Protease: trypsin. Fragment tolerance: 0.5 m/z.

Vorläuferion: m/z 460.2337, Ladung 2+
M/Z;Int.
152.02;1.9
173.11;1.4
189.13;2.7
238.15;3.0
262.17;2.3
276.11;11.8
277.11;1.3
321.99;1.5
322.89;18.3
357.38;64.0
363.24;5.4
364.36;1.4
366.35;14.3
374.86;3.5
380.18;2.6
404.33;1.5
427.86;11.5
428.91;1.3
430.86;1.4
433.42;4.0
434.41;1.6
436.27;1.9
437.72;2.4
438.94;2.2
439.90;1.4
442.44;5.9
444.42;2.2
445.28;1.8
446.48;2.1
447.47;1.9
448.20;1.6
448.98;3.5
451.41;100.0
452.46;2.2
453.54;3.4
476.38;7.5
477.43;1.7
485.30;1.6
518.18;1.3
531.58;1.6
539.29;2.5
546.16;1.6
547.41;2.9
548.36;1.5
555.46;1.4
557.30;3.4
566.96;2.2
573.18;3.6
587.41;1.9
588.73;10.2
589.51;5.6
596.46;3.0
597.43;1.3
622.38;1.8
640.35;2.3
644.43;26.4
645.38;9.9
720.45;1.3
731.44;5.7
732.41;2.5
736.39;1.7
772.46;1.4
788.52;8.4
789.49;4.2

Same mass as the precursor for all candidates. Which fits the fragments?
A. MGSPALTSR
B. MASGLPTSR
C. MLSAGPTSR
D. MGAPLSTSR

Pick A, MGSPALTSR.

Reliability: near certain
Fragment ions: b2 189.13 | y2 262.17 | b3 276.11 | y6++ 322.89 | y7-H2O++ 357.38 | y3 363.24 | y3 iso1 364.36 | y7++ 366.35 | precursor-H2O++ 451.41 | y4 476.38 | y4 iso1 477.43 | b6-H2O 539.29 | y5 547.41 | b6 557.30 | b7-H2O 640.35 | y6 644.43 | y6 iso1 645.38 | y7 731.44 | y7 iso1 732.41 | y8 788.52 | y8 iso1 789.49